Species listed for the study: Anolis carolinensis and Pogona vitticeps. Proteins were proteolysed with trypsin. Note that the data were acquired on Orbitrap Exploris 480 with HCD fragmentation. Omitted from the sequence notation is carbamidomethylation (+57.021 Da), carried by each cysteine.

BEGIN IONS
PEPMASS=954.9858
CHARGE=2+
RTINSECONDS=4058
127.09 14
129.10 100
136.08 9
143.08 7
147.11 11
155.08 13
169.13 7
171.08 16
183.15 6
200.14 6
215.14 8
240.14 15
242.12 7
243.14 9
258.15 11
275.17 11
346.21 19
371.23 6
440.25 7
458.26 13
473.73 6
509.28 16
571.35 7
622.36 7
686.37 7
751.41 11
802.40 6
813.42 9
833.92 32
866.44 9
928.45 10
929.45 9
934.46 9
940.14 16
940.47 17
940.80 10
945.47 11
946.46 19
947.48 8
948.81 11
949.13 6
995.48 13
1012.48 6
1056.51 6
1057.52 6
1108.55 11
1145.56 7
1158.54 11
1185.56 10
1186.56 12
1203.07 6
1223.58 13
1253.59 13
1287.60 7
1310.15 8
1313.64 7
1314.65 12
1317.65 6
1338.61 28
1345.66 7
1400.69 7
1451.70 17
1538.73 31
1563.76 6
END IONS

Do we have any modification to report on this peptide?
No, nothing to report.

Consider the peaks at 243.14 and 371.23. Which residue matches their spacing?
Subtraction gives 128.09, which matches the residue mass of lysine (K) (128.09).

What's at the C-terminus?
K = lysine.

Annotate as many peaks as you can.
147.11 y1, 275.17 y2, 346.21 y3, 509.28 y4, 622.36 y5, 751.41 y6, 866.44 y7, 995.48 y8, 1108.55 y9, 1223.58 y10, 1338.61 y11, 1451.70 y12, 1538.73 y13, 833.92 y14²⁺, 243.14 b2, 371.23 b3, 458.26 b4, 571.35 b5, 686.37 b6, 1287.60 b11, 1400.69 b12, 1563.76 b13, 129.10 y1-H2O, 258.15 y2-NH3, 440.25 b4-H2O, 215.14 a2, 946.46 parent-NH3²⁺, 136.08 immonium Y

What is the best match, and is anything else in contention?
LEKSIDDLEDELYAQK (99%)